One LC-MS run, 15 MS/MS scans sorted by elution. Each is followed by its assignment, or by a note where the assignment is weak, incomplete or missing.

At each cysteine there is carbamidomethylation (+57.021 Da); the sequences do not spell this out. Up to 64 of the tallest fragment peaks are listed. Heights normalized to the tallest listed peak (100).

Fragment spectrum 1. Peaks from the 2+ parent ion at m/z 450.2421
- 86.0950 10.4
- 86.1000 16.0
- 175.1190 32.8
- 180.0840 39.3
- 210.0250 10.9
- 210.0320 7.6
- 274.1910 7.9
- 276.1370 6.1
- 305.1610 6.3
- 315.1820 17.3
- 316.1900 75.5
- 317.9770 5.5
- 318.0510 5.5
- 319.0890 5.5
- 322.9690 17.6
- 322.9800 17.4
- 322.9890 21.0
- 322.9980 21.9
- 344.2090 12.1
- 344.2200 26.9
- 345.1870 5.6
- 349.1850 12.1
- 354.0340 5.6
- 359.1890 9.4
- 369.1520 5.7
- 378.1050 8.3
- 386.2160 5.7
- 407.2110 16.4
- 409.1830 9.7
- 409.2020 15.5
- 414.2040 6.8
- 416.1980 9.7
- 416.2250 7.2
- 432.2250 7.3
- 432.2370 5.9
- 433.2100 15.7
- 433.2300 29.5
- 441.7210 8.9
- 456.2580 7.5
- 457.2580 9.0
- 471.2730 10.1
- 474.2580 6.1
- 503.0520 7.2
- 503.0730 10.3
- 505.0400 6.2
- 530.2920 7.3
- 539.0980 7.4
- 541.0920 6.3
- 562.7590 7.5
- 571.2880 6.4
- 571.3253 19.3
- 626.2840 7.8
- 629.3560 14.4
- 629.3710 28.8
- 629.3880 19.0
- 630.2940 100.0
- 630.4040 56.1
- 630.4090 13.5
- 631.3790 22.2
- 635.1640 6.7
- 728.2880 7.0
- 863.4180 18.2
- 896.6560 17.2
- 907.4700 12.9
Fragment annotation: no ion series assigned
Peptide: none found

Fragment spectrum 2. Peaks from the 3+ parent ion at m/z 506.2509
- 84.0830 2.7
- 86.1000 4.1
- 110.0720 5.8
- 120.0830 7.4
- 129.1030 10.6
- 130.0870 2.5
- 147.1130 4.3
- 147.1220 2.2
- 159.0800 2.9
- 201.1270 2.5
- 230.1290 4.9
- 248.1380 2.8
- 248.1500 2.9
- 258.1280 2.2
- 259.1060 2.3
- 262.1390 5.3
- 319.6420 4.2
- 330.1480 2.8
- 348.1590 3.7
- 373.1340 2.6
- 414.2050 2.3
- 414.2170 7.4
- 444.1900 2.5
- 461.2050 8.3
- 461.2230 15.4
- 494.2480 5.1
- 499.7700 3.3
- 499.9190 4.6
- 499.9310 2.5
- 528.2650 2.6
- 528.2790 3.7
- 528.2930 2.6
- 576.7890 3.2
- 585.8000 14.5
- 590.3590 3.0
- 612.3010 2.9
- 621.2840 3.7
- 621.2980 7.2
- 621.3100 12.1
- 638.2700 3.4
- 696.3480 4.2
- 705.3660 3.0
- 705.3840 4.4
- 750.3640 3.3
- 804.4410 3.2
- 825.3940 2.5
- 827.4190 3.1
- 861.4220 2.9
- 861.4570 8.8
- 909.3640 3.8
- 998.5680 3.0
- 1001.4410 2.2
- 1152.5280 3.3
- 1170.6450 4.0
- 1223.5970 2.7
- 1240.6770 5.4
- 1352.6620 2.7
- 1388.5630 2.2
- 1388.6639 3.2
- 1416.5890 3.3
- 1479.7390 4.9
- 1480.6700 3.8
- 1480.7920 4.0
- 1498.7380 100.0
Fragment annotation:
998.5680	y10
499.7700	y10^2
528.2930	y11^2
585.8000	y12^2
621.3100	y13^2
576.7890	y12-H2O^2
1352.6620	y15-NH3
258.1280	b3-H2O
444.1900	b5-H2O
248.1380	a3
120.0830	imm F
Peptide: FAGADGRAQAPAATGR (prob. 0.30) / something unlisted (prob. 0.70)

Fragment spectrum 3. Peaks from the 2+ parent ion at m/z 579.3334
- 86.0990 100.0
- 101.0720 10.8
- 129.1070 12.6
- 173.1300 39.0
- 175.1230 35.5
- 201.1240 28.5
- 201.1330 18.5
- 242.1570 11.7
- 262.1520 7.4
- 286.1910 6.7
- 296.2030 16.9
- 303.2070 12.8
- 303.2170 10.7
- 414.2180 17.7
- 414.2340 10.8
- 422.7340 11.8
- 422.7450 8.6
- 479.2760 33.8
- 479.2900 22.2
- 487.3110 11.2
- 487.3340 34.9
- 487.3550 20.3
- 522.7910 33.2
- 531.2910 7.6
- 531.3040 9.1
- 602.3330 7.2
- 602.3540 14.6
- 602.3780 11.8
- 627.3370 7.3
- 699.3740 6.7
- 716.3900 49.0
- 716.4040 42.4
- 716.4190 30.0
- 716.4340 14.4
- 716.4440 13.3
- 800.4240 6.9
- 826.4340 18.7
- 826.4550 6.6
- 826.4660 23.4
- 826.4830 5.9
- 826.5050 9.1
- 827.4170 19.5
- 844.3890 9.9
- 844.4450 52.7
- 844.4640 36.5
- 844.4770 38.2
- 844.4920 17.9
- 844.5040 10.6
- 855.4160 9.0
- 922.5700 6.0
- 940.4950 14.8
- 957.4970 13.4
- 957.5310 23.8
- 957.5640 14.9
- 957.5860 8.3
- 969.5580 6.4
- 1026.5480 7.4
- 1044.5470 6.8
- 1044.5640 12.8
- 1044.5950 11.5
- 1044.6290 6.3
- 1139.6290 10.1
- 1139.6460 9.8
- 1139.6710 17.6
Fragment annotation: no ion series assigned
Peptide: unidentified

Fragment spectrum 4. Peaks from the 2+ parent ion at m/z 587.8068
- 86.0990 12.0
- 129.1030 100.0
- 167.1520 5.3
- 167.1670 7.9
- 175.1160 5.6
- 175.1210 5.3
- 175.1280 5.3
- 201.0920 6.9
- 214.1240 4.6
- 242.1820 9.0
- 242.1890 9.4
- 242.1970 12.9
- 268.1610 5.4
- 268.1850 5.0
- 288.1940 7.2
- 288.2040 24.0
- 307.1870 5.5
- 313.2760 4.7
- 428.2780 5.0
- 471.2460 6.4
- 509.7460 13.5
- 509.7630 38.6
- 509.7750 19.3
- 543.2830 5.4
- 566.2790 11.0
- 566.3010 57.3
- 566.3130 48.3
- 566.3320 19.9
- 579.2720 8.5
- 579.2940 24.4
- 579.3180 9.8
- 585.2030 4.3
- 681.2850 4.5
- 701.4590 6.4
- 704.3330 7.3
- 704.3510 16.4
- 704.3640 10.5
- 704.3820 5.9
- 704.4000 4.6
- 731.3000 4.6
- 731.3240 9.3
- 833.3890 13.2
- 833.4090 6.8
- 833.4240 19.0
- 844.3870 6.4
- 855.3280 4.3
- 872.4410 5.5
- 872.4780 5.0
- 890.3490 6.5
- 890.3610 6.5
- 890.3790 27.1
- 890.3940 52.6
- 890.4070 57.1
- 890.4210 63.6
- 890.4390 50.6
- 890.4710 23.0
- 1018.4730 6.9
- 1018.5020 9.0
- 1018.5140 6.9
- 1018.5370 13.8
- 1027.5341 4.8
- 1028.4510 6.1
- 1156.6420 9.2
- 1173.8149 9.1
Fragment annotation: no ion series assigned
Peptide: unidentified

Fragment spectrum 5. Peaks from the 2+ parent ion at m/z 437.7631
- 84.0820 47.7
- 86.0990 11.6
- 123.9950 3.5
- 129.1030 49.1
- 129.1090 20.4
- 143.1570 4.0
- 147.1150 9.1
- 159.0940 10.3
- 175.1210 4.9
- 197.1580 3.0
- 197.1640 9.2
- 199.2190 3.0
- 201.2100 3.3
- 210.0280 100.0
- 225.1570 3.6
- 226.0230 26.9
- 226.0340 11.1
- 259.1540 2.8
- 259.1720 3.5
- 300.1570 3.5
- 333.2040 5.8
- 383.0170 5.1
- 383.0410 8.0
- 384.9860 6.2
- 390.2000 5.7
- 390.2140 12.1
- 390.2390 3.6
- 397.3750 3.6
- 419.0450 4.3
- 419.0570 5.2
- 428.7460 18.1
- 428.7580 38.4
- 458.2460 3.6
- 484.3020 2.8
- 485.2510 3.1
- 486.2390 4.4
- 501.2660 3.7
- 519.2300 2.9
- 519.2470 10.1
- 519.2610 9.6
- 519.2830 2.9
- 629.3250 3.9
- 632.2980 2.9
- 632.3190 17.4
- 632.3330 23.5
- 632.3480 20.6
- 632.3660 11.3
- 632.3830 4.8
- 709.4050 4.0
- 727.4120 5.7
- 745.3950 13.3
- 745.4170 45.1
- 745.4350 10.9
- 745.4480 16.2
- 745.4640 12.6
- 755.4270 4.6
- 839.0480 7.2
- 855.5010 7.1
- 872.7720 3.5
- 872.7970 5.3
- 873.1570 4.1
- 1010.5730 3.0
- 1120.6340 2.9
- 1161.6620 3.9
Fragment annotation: no ion series assigned
Peptide: no peptide assigned

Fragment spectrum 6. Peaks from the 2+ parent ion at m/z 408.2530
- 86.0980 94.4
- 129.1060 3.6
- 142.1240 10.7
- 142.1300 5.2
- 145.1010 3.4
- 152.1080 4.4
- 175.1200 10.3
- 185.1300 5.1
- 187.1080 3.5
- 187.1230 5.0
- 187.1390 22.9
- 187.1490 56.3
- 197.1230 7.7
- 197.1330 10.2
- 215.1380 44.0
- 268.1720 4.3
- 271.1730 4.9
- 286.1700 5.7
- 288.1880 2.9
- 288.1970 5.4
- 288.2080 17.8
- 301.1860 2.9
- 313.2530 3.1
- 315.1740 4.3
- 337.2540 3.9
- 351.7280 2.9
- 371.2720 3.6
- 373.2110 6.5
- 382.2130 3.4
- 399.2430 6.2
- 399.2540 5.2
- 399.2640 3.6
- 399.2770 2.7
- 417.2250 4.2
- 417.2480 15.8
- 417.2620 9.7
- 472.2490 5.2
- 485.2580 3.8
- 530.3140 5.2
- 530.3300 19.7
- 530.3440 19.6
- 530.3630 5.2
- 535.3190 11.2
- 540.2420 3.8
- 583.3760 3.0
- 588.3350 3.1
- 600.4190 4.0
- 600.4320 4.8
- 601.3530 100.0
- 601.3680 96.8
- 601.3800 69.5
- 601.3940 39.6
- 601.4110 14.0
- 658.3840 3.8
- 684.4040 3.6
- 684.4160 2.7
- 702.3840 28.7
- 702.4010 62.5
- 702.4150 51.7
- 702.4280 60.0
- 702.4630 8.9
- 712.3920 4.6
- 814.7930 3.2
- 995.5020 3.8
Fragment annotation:
175.1200	y1
288.2080	y2
417.2480	y3
530.3300	y4
601.3680	y5
301.1860	y5^2
702.4150	y6
215.1380	b2
399.2640	b4
271.1730	y2-NH3
684.4040	y6-H2O
399.2430	precursor-H2O^2
86.0980	imm L/I
Peptide: ITALELR (prob. 0.85) / something unlisted (prob. 0.15)

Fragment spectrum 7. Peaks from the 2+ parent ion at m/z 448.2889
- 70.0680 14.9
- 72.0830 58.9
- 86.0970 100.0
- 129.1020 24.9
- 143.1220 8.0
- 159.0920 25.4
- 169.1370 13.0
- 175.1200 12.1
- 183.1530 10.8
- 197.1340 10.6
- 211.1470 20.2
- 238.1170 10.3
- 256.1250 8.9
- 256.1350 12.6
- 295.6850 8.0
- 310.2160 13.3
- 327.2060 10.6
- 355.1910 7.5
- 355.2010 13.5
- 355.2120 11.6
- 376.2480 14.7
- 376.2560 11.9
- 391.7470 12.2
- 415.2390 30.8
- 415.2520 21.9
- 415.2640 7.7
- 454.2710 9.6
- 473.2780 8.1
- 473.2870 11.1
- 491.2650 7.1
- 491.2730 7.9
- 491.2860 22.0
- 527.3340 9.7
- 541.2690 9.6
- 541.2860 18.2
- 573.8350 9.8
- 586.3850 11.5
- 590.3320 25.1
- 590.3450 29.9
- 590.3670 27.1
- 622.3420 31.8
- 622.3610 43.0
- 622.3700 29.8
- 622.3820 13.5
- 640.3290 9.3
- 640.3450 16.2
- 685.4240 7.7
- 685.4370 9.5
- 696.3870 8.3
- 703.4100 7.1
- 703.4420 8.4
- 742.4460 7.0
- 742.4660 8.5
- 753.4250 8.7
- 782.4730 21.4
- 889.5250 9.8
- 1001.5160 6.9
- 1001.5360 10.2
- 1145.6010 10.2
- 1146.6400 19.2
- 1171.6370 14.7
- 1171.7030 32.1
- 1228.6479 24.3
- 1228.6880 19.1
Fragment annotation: no ion series assigned
Peptide: no confident match

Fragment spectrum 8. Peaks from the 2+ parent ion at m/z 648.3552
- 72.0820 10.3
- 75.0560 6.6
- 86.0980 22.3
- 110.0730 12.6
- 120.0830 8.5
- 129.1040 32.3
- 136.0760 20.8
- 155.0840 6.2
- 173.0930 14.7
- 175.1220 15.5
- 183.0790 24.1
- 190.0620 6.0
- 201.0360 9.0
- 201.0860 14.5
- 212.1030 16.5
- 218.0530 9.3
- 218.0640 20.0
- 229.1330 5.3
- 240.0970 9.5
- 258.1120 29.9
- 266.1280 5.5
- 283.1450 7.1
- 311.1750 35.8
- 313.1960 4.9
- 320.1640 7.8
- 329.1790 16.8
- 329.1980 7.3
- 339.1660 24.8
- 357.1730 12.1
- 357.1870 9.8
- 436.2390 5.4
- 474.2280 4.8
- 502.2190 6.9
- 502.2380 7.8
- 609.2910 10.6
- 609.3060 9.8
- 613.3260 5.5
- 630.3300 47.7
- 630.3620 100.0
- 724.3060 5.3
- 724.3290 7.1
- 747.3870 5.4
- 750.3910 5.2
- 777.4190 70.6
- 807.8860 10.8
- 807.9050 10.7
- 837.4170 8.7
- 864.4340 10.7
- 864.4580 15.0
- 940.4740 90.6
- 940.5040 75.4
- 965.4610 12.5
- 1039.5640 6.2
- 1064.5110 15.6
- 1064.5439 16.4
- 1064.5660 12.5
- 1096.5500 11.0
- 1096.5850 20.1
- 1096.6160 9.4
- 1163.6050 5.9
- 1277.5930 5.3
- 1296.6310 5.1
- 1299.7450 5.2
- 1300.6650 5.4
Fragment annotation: no ion series assigned
Peptide: none found

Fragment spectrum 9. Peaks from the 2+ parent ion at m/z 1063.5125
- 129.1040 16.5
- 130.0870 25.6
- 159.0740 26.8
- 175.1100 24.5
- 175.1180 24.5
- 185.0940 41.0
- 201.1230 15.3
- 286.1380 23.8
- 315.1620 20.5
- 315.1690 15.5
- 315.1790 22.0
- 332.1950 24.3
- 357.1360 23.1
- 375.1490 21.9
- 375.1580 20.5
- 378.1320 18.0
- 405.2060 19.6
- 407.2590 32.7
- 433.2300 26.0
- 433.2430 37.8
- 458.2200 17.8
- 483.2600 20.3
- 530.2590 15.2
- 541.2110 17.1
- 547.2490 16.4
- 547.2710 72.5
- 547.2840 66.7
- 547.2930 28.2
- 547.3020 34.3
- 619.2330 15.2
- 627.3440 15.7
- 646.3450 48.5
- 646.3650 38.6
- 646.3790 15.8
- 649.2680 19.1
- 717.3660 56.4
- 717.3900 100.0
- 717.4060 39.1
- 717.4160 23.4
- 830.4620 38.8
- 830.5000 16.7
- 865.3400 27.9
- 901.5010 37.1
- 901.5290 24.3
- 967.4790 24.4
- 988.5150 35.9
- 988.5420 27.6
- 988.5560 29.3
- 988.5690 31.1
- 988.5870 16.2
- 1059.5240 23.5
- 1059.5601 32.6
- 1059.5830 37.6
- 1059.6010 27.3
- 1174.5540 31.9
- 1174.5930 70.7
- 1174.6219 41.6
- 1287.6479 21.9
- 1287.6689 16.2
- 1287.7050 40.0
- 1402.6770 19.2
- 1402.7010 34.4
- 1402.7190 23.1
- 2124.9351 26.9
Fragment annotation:
175.1180	y1
717.3900	y7
1059.5601	y10
1174.5540	y11
1287.6479	y12
Peptide: STTMRMMLDLDNPTSGTVR (prob. 0.70) / something unlisted (prob. 0.30)

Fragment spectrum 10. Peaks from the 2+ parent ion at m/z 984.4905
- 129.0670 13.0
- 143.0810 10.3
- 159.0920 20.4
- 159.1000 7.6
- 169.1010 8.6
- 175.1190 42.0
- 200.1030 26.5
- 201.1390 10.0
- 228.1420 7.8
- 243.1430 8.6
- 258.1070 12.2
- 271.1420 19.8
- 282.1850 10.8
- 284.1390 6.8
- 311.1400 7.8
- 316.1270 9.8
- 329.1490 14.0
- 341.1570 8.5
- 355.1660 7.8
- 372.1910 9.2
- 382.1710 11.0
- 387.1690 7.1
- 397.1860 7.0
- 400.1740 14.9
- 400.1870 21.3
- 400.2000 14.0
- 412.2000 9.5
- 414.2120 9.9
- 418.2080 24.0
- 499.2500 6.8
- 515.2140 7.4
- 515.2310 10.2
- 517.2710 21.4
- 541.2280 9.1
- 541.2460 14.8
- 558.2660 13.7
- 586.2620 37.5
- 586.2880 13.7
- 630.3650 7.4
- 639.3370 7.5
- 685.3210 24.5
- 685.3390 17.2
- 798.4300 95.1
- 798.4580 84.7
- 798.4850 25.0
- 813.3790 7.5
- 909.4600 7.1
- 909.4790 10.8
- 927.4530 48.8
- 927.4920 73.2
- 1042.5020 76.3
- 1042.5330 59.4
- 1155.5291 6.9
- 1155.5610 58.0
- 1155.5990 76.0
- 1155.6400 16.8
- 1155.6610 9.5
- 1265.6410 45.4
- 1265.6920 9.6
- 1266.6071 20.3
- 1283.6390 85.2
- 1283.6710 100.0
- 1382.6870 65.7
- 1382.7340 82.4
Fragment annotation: no ion series assigned
Peptide: no reliable match

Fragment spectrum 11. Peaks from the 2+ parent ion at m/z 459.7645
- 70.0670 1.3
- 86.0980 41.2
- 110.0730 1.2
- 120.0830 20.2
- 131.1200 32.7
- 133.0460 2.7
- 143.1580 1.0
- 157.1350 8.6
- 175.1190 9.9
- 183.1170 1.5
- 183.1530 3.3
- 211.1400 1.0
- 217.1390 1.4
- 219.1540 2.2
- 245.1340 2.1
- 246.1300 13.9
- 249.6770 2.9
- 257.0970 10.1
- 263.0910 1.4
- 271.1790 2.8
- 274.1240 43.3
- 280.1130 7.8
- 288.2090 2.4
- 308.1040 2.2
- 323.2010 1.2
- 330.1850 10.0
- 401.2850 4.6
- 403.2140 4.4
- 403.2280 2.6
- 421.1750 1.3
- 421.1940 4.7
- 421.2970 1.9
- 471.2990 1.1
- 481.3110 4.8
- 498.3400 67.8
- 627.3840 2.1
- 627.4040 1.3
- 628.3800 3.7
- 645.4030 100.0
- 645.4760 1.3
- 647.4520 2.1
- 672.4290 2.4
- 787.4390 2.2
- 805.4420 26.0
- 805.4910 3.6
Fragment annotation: no ion series assigned
Peptide: not identified

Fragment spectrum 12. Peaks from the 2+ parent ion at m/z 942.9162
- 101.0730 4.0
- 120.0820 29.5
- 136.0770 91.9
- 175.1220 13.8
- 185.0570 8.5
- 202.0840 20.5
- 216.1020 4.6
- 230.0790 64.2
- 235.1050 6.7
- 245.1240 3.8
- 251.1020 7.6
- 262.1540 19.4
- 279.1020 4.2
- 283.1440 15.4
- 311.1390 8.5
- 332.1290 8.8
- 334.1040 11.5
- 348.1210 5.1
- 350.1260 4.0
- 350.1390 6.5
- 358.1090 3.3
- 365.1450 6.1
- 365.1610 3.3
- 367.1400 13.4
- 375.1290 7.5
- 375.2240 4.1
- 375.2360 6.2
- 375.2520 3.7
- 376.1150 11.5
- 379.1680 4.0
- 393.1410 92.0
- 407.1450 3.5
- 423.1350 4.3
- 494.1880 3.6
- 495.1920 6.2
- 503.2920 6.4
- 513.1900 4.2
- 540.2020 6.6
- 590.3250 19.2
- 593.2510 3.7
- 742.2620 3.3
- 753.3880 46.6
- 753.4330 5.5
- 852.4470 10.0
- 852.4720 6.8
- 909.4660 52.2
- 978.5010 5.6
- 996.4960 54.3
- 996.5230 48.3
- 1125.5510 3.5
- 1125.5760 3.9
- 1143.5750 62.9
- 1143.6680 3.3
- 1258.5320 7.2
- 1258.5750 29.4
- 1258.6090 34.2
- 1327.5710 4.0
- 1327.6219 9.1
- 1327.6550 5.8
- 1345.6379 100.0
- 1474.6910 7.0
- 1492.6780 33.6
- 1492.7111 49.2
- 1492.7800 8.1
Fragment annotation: no ion series assigned
Peptide: no reliable match

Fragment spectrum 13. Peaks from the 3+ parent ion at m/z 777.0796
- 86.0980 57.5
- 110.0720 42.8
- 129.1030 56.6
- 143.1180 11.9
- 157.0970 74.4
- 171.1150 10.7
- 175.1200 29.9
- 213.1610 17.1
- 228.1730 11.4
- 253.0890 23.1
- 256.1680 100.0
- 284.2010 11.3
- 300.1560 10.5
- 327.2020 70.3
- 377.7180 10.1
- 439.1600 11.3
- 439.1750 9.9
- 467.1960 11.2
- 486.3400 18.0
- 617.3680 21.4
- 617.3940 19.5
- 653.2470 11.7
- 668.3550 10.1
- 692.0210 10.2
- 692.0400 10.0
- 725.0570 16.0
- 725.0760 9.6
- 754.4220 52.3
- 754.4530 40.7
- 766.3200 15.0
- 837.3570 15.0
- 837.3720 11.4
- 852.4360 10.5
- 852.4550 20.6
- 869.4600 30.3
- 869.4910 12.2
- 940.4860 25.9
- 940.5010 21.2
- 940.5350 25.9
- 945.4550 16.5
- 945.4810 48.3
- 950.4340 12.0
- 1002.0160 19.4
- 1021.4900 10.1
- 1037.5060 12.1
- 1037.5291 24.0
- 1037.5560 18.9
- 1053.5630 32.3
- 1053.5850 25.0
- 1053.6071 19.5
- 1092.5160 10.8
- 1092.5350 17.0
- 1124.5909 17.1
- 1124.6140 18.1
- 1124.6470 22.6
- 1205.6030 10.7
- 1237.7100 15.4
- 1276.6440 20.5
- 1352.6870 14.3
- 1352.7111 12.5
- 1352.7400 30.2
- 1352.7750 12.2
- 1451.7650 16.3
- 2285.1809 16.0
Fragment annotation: no ion series assigned
Peptide: no peptide assigned

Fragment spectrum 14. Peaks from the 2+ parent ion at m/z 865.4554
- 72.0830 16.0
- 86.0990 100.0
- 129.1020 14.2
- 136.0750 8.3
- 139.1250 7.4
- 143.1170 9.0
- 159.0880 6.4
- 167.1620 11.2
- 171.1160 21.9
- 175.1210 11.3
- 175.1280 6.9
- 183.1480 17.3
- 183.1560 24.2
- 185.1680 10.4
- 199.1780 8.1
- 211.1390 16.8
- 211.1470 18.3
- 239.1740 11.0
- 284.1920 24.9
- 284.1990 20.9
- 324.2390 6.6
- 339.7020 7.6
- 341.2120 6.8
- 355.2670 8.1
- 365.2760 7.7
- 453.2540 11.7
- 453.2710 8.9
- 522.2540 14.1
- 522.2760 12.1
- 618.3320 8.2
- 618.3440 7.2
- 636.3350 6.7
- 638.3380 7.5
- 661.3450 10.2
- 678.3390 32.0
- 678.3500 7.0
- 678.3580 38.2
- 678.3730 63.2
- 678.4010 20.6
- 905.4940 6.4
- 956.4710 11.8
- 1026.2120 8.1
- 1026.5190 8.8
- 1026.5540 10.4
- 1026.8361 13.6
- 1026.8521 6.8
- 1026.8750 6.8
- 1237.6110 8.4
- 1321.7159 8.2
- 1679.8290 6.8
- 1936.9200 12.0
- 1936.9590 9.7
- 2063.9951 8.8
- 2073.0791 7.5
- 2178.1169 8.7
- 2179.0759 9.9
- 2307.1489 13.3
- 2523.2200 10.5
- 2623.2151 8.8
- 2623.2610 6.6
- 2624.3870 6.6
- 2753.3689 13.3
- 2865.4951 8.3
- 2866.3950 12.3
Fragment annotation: no ion series assigned
Peptide: no peptide assigned

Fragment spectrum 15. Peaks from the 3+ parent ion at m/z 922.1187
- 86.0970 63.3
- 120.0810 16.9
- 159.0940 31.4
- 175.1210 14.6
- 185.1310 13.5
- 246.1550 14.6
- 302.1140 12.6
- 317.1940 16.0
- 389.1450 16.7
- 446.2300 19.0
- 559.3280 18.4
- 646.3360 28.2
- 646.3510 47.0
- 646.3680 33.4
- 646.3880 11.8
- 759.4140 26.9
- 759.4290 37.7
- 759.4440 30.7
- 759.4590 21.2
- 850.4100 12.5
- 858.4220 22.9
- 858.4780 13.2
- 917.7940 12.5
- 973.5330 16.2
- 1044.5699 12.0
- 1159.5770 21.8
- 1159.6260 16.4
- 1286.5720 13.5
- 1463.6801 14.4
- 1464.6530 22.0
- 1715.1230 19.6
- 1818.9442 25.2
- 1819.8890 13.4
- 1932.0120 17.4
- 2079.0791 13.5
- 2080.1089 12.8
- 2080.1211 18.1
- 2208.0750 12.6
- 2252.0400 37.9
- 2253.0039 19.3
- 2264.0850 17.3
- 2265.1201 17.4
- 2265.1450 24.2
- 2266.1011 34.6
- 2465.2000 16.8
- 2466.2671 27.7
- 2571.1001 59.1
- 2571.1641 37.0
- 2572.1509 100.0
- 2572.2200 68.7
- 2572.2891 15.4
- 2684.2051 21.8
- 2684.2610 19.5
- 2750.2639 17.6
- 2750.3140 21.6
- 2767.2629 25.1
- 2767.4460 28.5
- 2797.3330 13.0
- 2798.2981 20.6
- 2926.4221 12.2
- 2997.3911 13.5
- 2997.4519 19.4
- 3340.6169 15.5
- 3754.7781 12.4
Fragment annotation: no ion series assigned
Peptide: unknown

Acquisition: Organism of origin: Streptomyces globisporus. Conditions of this sample: material: mycelium; setting: rhizosphere isolate of wild medicinal plants; medium: ISP-4 broth; time: 3 days growth; extract: intracellular proteins, tryptic digest. The digest was prepared with trypsin. The instrument used was TripleTOF 5600.